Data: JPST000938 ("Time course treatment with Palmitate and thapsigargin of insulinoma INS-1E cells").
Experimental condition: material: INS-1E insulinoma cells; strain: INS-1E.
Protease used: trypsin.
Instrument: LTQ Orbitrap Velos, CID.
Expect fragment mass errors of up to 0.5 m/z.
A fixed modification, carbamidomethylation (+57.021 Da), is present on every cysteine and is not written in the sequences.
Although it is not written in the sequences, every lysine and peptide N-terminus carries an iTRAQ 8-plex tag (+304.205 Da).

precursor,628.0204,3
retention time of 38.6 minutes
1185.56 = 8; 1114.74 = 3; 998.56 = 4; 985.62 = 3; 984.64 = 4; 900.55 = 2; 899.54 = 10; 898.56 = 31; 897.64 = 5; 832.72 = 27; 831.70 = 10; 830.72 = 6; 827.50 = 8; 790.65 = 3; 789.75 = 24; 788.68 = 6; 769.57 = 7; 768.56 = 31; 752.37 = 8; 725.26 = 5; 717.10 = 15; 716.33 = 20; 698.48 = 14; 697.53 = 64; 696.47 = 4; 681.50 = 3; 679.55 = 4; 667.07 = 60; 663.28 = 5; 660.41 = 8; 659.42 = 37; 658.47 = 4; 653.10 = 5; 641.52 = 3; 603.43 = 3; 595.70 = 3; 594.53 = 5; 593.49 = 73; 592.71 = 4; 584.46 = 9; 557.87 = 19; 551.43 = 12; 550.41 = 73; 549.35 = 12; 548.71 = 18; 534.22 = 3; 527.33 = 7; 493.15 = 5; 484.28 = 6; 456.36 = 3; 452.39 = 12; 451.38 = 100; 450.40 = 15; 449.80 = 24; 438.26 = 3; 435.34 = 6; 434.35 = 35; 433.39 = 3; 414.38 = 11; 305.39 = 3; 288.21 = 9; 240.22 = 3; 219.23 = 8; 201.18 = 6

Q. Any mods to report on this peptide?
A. No reportable modification.

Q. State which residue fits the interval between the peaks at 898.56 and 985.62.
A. The step is 87.06; serine (S) has residue mass 87.03 and matches it.

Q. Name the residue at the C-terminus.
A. Lysine [K].

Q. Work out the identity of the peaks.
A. y1 at 451.38 | y2 at 550.41 | y3 at 697.53 | y4 at 768.56 | y5 at 897.64 | y6 at 984.64 | b1 at 434.35 | b3 at 659.42 | b5 at 827.50 | b5(2+) at 414.38 | b6 at 898.56 | b6(2+) at 449.80 | b7 at 985.62 | b8 at 1114.74 | b8(2+) at 557.87 | b9 at 1185.56 | b9(2+) at 593.49 | b10(2+) at 667.07 | y1-18 at 433.39 | y3-18 at 679.55 | y9-18(2+) at 603.43 | b9-18(2+) at 584.46 | b1 isotope at 435.34 | y1 isotope at 452.39 | y2 isotope at 551.43 | b3 isotope at 660.41 | y3 isotope at 698.48 | y4 isotope at 769.57 | b6 isotope at 899.54

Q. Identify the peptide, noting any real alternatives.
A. EPQPAASEAFVK
Chance of being right: 0.99
Other contenders: none in contention

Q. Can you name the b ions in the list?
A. b1, b3, b5, b6, b7, b8, b9 and b10.

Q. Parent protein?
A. PRKCA-binding protein (Pick1, Q9EP80, Rattus norvegicus), residues 198 to 209.

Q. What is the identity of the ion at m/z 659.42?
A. m/z 659.42 is identified as b3, representing the first 3 residues (EPQ), charge 1+.